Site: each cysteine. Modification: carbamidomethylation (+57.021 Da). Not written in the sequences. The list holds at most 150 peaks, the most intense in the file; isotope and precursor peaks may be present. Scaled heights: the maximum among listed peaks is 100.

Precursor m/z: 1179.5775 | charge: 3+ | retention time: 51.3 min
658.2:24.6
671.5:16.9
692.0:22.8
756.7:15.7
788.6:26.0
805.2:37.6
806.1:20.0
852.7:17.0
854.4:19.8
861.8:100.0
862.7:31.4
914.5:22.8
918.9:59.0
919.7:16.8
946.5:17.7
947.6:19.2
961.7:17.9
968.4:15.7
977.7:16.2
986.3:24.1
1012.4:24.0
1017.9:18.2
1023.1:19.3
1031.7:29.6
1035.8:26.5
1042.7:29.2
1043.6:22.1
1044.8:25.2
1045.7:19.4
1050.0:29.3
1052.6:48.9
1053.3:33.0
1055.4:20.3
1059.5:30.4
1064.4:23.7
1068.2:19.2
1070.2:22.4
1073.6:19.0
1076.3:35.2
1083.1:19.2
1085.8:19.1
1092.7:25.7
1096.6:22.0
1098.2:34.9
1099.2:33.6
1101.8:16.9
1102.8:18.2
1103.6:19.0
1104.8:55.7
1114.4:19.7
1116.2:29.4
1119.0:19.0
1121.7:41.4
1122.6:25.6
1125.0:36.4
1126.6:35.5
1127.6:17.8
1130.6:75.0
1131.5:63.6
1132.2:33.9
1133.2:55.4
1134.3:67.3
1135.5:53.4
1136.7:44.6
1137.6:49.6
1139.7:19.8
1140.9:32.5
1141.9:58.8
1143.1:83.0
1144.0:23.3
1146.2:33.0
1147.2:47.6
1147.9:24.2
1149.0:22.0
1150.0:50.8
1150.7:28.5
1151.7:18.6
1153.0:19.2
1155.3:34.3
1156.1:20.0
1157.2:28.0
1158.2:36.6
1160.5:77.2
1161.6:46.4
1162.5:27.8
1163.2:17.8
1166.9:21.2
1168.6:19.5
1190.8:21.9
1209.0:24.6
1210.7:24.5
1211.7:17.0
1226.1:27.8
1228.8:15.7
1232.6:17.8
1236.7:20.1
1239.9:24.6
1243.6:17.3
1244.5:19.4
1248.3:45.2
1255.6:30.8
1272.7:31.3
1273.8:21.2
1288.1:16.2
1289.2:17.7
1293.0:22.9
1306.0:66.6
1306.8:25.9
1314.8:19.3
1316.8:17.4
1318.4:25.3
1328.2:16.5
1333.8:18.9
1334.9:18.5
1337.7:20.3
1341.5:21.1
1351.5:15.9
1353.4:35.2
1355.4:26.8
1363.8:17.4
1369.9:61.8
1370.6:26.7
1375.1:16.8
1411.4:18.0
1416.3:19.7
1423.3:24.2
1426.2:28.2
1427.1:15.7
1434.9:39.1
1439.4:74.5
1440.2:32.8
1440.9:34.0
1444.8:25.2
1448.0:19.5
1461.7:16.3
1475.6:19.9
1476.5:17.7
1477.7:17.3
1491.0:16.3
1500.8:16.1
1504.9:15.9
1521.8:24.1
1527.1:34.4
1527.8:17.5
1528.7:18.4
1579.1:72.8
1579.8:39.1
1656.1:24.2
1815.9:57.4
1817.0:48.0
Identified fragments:
* 861.8 = y15 2+
* 918.9 = y16 2+
* 947.6 = y17 2+
* 1012.4 = y18 2+
* 1133.2 = y20 2+
* 1190.8 = y21 2+
* 1210.7 = b20 2+
* 1248.3 = y22 2+
* 1272.7 = b10
* 1273.8 = b10 M+1
* 1306.0 = y23 2+
* 1369.9 = y24 2+
* 1416.3 = b24 2+
* 1527.1 = y26 2+
* 1579.1 = b27 2+
* 1656.1 = y28 2+
* 1815.9 = b15
* 1817.0 = b15 M+1
Suggested sequence: LLEQWEKDDDIEEGDLPEHKRPSAPIDFSK (high)
Modified residues: none | Chemical formula: C156H238N40O54 | Calculated monoisotopic mass: 3535.7107 Da | Precursor error: -0.0 ppm | Matched intensity: 18% | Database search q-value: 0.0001 | Source protein: LRP chaperone MESD (Mesd, Q5U2R7) | Species: Rattus norvegicus | Measured neutral mass: 3535.711 Da

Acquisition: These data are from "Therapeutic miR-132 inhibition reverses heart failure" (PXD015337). The biological source of the sample is Rattus norvegicus. Sample conditions: material: neonatal rat cardiomyocytes, membrane protein fraction. The proteins had been digested by trypsin. The data come from Orbitrap Fusion Lumos. Fragment tolerance: 0.5 m/z.